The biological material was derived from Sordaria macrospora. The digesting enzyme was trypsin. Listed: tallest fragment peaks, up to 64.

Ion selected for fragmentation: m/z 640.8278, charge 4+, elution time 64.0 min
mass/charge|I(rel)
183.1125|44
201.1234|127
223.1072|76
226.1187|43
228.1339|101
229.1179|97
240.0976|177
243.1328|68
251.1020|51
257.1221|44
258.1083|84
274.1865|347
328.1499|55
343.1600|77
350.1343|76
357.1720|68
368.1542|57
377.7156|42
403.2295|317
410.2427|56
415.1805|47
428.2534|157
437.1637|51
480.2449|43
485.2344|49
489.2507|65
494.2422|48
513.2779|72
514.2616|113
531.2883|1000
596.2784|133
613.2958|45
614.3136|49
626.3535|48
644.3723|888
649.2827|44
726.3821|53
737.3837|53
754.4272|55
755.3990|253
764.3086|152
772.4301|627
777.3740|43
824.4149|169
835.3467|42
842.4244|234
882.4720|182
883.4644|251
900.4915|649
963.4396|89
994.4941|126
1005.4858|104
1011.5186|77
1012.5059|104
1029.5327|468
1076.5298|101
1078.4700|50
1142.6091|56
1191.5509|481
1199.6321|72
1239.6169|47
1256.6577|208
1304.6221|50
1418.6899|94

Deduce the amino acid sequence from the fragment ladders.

At charge 4+, a precursor m/z of 640.8278 gives a neutral mass of 2559.282 Da.

Series: y; read from: C-terminus; start: water plus a proton (19.018):
y2 274.1865: +255.1687 = a gap that could be R + V
y3 403.2295: +129.0430 = E
y4 531.2883: +128.0588 = Q
y5 644.3723: +113.0840 = L/I
y6 772.4301: +128.0578 = Q
y7 900.4915: +128.0614 = Q
y8 1029.5327: +129.0412 = E
y9 1142.6091: +113.0764 = L/I
y10 1199.6321: +57.0230 = G
y11 1256.6577: +57.0256 = G
From the end of the y ladder to the whole peptide (MH+): 1303.63 = an open gap

The b series is read from the N-terminus and starts from a proton (1.007):
b2 229.1179: +228.1106 = a gap that could be D + L/I, or E + V, or M + P
b4 428.2534: +199.1355 = a gap that could be A + K
b6 626.3535: +198.1001 = a gap that could be P + T
b7 755.3990: +129.0455 = E
b8 842.4244: +87.0254 = S
b9 1005.4858: +163.0614 = Y
b10 1076.5298: +71.0440 = A
b11 1191.5509: +115.0211 = D
b12 1304.6221: +113.0712 = L/I

These singly charged ions give only part of the sequence: [228.1106 Da][199.1355 Da][198.1001 Da]ESYADLGGLEQQLQE[255.1687 Da]. L = Leu or Ile.

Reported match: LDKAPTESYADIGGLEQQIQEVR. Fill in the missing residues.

LD weighs 228.111, for the gap of 228.1106.
KA weighs 199.132, for the gap of 199.1355.
PT weighs 198.100, for the gap of 198.1001.
VR weighs 255.170, for the gap of 255.1687.
Its calculated mass is 2559.282 Da, and the precursor gives 2559.282.

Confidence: very high, 99%
Ion assignments: 201.1234 (a2) | 223.1072 (int(SY-CO)) | 228.1339 (int(IGG)) | 229.1179 (b2) | 240.0976 (int(EQ-H2O)) | 243.1328 (int(LE)) | 251.1020 (int(SY)) | 257.1221 (int(QQ)) | 258.1083 (int(EQ)) | 274.1865 (y2) | 328.1499 (int(PTE)) | 343.1600 (int(DIGG)) | 350.1343 (int(YAD)) | 377.7156 (y6-H2O++) | 403.2295 (y3) | 410.2427 (b4-H2O) | 415.1805 (int(PTES)) | 428.2534 (b4) | 437.1637 (int(SYAD)) | 494.2422 (b9-H2O++) | 513.2779 (y4-H2O) | 514.2616 (y4-NH3) | 531.2883 (y4) | 596.2784 (b11++) | 626.3535 (b6) | 644.3723 (y5) | 649.2827 (int(PTESYA)) | 737.3837 (b7-H2O) | 754.4272 (y6-H2O) | 755.3990 (b7) | 772.4301 (y6) | 824.4149 (b8-H2O) | 842.4244 (b8) | 882.4720 (y7-H2O) | 883.4644 (y7-NH3) | 900.4915 (y7) | 1005.4858 (b9) | 1011.5186 (y8-H2O) | 1012.5059 (y8-NH3) | 1029.5327 (y8) | 1076.5298 (b10) | 1142.6091 (y9) | 1191.5509 (b11) | 1199.6321 (y10) | 1256.6577 (y11) | 1304.6221 (b12) | 1418.6899 (b14)